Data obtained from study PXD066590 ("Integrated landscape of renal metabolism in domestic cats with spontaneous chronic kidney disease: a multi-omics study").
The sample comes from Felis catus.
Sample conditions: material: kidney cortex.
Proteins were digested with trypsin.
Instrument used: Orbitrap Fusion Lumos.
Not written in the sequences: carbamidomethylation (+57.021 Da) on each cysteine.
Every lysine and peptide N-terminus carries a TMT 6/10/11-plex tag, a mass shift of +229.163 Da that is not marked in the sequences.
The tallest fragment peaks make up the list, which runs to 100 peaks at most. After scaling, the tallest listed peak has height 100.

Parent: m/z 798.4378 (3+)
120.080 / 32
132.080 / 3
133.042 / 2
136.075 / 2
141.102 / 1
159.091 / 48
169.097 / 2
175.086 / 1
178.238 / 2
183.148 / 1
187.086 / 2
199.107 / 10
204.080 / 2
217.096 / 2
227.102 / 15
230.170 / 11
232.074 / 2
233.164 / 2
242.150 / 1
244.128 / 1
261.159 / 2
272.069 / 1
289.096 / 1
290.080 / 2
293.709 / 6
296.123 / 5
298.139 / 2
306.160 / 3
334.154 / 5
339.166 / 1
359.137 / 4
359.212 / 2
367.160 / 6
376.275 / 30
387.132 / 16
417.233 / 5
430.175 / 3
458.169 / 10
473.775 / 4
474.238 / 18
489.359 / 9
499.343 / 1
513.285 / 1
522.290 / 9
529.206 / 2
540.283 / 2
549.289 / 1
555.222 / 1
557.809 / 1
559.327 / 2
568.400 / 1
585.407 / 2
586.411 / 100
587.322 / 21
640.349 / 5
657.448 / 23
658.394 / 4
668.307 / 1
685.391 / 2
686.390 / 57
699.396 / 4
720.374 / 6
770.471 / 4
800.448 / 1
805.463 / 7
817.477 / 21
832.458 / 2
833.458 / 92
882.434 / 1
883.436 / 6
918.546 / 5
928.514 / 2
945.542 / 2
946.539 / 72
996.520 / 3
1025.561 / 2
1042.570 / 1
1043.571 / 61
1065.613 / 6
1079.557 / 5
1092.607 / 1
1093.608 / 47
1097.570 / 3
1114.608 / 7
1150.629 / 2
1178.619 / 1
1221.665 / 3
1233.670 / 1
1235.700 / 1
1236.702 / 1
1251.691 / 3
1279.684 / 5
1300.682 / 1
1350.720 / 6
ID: EDLVFIFWAPECAPLK - 0.99
Elemental formula: C109[13C]8H175N21[15N]2O28S; Calculated monoisotopic mass: 2392.2907 Da; Bond coverage: 14 of 15; Taxon: Felis catus; Precursor neutral mass: 2392.292 Da; Order not fixed by the main ion series: P10-E11
Peak labels: 120.080: Imm-F | 133.042: Imm-C(cam) | 141.102: int. AP-CO | 159.091: Imm-W | 169.097: int. AP | 199.107: int. PE-CO | 204.080: int. CA-CO | 227.102: int. PE | 230.170: intact tag | 232.074: int. CA | 233.164: int. FI-CO | 261.159: int. FI | 272.069: int. EC-H2O | 290.080: int. EC | 293.709: y3^2 | 298.139: int. APE | 306.160: int. FW-CO | 334.154: int. FW | 359.212: b1 | 376.275: y1 | 387.132: int. PEC | 458.169: int. APEC | 474.238: b2 | 489.359: y2 | 513.285: y7-H2O^2 | 522.290: y7^2 | 555.222: int. PECAP | 557.809: y8^2 | 559.327: a3 | 568.400: y3-H2O | 586.411: y3 | 587.322: b3 | 657.448: y4 | 658.394: a4 | 668.307: int. PECAPL | 686.390: b4 | 800.448: y5-NH3 | 805.463: a5 | 817.477: y5 | 833.458: b5 | 918.546: a6 | 928.514: y6-H2O | 946.539: b6 | 1025.561: y7-H2O | 1043.571: y7 | 1065.613: a7 | 1093.608: b7 | 1114.608: y8 | 1251.691: a8 | 1279.684: b8 | 1300.682: y9 | 1350.720: b9